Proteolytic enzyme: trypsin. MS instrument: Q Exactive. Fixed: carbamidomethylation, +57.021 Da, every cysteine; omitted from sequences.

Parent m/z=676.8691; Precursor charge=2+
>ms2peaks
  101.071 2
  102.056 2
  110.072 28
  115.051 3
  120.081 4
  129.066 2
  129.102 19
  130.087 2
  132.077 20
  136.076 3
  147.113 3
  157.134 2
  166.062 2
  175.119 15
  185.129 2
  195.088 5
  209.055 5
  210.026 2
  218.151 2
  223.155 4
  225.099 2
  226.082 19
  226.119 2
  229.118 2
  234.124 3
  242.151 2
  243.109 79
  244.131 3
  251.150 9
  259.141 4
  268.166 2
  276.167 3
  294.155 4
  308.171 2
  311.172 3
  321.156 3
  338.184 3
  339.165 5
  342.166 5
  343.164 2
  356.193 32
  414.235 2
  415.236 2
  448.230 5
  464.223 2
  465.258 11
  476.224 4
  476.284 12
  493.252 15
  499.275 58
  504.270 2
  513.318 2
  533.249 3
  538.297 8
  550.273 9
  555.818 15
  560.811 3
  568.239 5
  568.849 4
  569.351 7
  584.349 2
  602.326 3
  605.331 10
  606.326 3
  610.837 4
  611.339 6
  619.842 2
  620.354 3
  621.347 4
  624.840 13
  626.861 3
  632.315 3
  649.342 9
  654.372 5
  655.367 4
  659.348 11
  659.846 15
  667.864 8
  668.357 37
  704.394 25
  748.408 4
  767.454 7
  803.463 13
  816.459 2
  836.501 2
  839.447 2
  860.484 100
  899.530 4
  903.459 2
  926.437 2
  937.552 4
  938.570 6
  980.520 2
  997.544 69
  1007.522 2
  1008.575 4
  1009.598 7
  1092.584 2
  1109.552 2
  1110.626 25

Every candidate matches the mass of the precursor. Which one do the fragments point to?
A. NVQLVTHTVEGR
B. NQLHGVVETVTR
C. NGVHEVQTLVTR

Answer B: NQLHGVVETVTR. The b and y ion matches total 3 for A, 18 for B and 3 for C.

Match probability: 99%
Peak annotations: 101.071 [immonium Q], 102.056 [immonium E], 110.072 [immonium H], 175.119 [y1+], 195.088 [internal HG], 223.155 [internal LH-CO], 225.099 [b2-H2O+], 226.082 [b2-NH3+], 229.118 [internal VE], 242.151 [internal QL], 243.109 [b2+], 251.150 [internal LH], 259.141 [y2-NH3+], 276.167 [y2+], 294.155 [internal HGV], 308.171 [internal LHG], 338.184 [b3-H2O+], 339.165 [b3-NH3+], 356.193 [b3+], 465.258 [a4+], 476.224 [b4-NH3+], 476.284 [y4+], 493.252 [b4+], 499.275 [y9++], 533.249 [b5-NH3+], 550.273 [b5+], 555.818 [y10++], 605.331 [y5+], 610.837 [y11-H2O++], 611.339 [y11-NH3++], 619.842 [y11++], 621.347 [a6+], 632.315 [b6-NH3+], 649.342 [b6+], 667.864 [prec-H2O++], 668.357 [prec-NH3++], 704.394 [y6+], 748.408 [b7+], 803.463 [y7+], 860.484 [y8+], 980.520 [y9-NH3+], 997.544 [y9+], 1110.626 [y10+]